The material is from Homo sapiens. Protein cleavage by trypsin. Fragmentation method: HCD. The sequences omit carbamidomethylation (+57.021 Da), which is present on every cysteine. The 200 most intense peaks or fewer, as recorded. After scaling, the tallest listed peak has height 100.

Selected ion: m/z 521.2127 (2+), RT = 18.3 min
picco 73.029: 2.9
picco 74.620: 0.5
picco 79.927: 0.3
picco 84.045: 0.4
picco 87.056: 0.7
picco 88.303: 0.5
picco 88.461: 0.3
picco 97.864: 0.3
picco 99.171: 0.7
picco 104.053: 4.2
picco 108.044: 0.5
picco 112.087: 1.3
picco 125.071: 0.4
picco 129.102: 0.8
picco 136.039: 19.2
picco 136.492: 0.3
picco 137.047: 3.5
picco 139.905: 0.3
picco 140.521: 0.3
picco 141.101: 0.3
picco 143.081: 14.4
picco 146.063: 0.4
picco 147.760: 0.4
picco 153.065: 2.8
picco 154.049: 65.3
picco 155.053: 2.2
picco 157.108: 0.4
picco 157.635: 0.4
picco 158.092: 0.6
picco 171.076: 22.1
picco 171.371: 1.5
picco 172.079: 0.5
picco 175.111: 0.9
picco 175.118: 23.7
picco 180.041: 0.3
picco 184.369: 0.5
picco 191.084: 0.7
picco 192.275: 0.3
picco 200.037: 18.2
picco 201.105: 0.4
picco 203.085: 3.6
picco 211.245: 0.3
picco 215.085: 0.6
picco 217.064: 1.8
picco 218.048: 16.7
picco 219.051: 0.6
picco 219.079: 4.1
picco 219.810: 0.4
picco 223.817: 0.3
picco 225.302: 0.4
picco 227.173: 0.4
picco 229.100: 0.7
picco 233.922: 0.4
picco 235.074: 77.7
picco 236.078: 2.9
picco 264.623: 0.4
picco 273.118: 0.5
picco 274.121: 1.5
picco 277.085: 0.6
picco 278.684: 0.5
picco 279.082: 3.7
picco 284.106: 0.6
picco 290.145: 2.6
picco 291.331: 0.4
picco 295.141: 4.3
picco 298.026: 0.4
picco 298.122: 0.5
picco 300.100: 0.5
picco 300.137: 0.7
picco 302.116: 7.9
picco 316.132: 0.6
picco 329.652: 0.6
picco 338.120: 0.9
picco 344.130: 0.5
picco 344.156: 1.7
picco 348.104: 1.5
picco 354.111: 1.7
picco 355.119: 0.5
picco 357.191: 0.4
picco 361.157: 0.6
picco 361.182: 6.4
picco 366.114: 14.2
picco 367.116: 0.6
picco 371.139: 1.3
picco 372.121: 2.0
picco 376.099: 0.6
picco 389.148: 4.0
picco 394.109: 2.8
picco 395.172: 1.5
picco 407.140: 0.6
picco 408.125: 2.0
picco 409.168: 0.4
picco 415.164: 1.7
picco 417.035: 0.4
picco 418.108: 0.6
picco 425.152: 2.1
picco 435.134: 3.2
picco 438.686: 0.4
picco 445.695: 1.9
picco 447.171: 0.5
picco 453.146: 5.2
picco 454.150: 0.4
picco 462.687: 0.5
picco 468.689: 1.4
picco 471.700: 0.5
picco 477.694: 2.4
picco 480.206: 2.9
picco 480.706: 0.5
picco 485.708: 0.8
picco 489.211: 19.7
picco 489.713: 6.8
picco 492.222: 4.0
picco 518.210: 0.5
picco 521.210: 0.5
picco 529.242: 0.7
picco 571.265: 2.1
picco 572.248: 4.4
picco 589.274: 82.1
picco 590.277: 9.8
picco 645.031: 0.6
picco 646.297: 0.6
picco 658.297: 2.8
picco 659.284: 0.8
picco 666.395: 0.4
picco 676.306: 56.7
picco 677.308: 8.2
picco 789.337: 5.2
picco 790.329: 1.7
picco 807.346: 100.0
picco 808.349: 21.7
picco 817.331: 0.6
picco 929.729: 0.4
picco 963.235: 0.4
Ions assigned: 175.12: y(1) | 290.15: y(2) | 361.18: y(3) | 492.22: y(4) | 589.27: y(5) | 295.14: y(5)^2+ | 676.31: y(6) | 807.35: y(7) | 477.69: y(8)^2+ | 235.07: b(2) | 366.11: b(3) | 453.15: b(4) | 157.11: y(1)-H2O | 158.09: y(1)-NH3 | 273.12: y(2)-NH3 | 344.16: y(3)-NH3 | 571.27: y(5)-H2O | 572.25: y(5)-NH3 | 658.30: y(6)-H2O | 659.28: y(6)-NH3 | 329.65: y(6)-H2O^2+ | 789.34: y(7)-H2O | 395.17: y(7)-H2O^2+ | 445.70: y(8)-CH4SO^2+ | 468.69: y(8)-H2O^2+ | 171.08: b(2)-CH4SO | 217.06: b(2)-H2O | 302.12: b(3)-CH4SO | 348.10: b(3)-H2O | 389.15: b(4)-CH4SO | 435.13: b(4)-H2O | 338.12: a(3) | 425.15: a(4) | 489.21: parent-CH4SO^2+ | 521.21: parent^2+ | 191.08: int MS-CO | 201.11: int PM-CO | 203.09: int MA | 219.08: int MS | 229.10: int PM | 279.08: int M[Oxidation]M | 298.12: int MSP-H2O | 300.14: int PMA | 316.13: int MSP | 415.16: int PMAD | 447.17: int MSPM | 104.05: immonium M | 112.09: immonium R-NH3 | 172.08: b(2)-CH4SO iso1 | 236.08: b(2) iso1 | 367.12: b(3) iso1 | 454.15: b(4) iso1 | 489.71: parent-CH4SO^2+ iso1 | 590.28: y(5) iso1 | 677.31: y(6) iso1 | 808.35: y(7) iso1
Likeliest peptide: SM[Oxidation]MSPMADR
Chance of being right: 99%
PTMs: oxidation on M2
Chemical formula: C39H68N12O15S3
Theoretical neutral mass: 1040.4089 Da
Precursor error: +1.8 ppm
Protein's organism: Homo sapiens